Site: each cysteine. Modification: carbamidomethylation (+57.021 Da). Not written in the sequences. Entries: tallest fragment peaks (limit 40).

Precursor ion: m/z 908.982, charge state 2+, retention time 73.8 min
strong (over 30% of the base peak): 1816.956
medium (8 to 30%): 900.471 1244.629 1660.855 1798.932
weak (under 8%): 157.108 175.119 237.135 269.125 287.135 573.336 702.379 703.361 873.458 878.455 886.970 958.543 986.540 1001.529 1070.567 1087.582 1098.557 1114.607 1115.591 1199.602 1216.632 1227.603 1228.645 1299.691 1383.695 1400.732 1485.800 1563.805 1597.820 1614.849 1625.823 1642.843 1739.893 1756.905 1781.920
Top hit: RPYTANLGLEEVGIER [secure]
Backbone bonds with an ion: 11 of 15; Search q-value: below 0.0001; Neutral mass: 1815.949 Da; Residues the ladder does not order: Y3-T4, V12-E15
Annotation:
- 157.11: y1-H2O
- 175.12: y1
- 237.14: b2-NH3
- 287.14: y2-NH3
- 573.34: y5
- 702.38: y6
- 873.46: b8
- 900.47: p-NH3(2+)
- 958.54: a9
- 986.54: b9
- 1001.53: y9
- 1098.56: b10-NH3
- 1114.61: y10
- 1115.59: b10
- 1216.63: a11
- 1227.60: b11-NH3
- 1228.65: y11
- 1244.63: b11
- 1299.69: y12
- 1383.70: b13-NH3
- 1563.81: y14
- 1614.85: a15
- 1625.82: b15-NH3
- 1642.84: b15
- 1660.86: y15
- 1816.96: p

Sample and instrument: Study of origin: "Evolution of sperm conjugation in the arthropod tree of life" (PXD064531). The sample: organism: Cuerna striata; material: spermatostyles (pooled from several males); extract: SDS-PAGE gel slice, in-gel tryptic digest; fraction: gel slice 4. Proteolysis was carried out with trypsin. Acquisition was done on Orbitrap Fusion Lumos.